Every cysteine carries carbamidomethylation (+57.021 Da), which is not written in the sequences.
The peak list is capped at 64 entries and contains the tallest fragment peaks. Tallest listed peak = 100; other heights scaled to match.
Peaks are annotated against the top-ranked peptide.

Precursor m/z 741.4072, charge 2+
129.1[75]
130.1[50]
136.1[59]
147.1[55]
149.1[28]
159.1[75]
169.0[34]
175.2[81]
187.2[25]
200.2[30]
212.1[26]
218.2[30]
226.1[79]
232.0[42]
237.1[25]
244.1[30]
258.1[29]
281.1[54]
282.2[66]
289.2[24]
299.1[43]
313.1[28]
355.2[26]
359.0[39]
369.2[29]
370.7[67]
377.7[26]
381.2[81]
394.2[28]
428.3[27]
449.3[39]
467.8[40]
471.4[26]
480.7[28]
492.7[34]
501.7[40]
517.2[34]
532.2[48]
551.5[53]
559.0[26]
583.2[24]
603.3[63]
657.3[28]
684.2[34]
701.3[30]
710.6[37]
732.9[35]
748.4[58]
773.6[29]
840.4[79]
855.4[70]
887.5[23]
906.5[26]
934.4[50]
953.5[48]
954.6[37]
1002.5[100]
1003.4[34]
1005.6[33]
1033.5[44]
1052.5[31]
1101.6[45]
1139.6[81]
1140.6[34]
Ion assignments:
175.2	y1 +R
840.4	y8
953.5	y9 +L
1052.5	y10 +V
1139.6	y11 +S
244.1	b3 +ATA
226.1	b3-H2O
954.6	y9 iso1
1140.6	y11 iso1
Sequence: ATAVSVLEAAGHTVR [probable, 90%]
Chemical formula: C63H108N20O21; Calculated mass: 1480.7998 Da; Matched intensity: 18%; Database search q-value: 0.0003; Observed mass: 1480.800 Da; Order taken from the database: A1-A3, E8-V14

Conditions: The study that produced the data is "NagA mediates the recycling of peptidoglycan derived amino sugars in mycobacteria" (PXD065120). The analysed material came from Mycolicibacterium smegmatis. Conditions of this sample: material: whole cells; medium: Middlebrook 7H9; time: mid-exponential phase (OD600 0.8); genotype: nagA deletion mutant. Enzyme used for proteolysis: trypsin. Which instrument? Orbitrap Fusion. Expect fragment mass errors of up to 0.5 m/z.